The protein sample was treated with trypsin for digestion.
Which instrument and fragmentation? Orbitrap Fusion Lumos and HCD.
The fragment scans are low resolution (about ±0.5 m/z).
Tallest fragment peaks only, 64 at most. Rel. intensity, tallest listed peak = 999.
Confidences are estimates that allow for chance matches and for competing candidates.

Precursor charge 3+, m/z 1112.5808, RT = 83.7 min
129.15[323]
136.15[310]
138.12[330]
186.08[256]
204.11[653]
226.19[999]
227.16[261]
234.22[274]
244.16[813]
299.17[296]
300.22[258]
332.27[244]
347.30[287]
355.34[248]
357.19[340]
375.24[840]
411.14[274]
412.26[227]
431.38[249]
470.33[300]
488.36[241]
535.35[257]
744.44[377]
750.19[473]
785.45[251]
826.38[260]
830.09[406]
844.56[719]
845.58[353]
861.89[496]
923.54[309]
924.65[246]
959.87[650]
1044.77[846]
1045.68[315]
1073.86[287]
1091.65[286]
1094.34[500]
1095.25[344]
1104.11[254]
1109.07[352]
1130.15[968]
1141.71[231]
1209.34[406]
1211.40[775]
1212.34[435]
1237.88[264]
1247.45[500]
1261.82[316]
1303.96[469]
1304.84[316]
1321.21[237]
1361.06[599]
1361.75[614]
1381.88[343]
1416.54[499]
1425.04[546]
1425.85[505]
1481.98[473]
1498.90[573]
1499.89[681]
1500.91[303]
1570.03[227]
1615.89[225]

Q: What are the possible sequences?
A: GSVMIQNNAYAVAVANYAPNLSKDPVLSTISK
Certainty: 99%
Runners-up: -

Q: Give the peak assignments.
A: 234.22 (y2 +SK), 347.30 (y3 +I), 535.35 (y5 +ST), 844.56 (y8 +PVL), 1498.90 (y14), 750.19 (y14^2), 1570.03 (y15 +A), 785.45 (y15^2), 959.87 (y18^2 +ANY), 1044.77 (y20^2 +AV), 1094.34 (y21^2 +V), 1211.40 (y23^2 +YA), 1303.96 (y25^2 +NA), 1361.06 (y26^2 +N), 1425.04 (y27^2 +Q), 244.16 (b3 +GSV), 375.24 (b4 +M), 488.36 (b5 +I), 129.15 (y1-H2O), 431.38 (y4-NH3), 226.19 (b3-H2O), 357.19 (b4-H2O), 470.33 (b5-H2O), 826.38 (b8-H2O), 1237.88 (b24-H2O^2 or y24-H2O^2), 136.15 (imm(Y)), 845.58 (y8+i)

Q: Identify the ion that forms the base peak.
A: m/z 226.19: b3-H2O, the first 3 residues (GSV), charge 1+ after loss of water.

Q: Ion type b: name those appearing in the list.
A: b3, b4 and b5.

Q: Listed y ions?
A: y2, y3, y5, y8, y14, y15, y18, y20, y21, y23, y25, y26 and y27.